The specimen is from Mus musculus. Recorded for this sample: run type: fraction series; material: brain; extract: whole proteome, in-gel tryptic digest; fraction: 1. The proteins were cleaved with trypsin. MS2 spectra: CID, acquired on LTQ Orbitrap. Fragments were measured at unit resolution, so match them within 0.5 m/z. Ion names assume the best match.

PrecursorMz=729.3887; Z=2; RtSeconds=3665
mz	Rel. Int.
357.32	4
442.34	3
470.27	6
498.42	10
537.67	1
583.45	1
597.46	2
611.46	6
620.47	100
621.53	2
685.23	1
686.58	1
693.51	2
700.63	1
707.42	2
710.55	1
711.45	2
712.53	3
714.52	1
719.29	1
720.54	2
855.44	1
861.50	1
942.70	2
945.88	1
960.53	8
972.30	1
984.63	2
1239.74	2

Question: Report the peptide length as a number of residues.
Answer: Residue count: 13.

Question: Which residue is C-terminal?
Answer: The residue is arginine (R).

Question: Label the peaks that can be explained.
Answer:
m/z 498.42: y4
m/z 597.46: y5 +V
m/z 1239.74: y11
m/z 620.47: y11 2+
m/z 960.53: b9
m/z 611.46: y11-H2O 2+

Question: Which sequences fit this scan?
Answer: AFPGTEEEVPILR - high, 99%

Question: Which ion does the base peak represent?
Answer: Ion: y11 2+. m/z: 620.47. Corresponds to the last 11 residues (PGTEEEVPILR), charge 2+.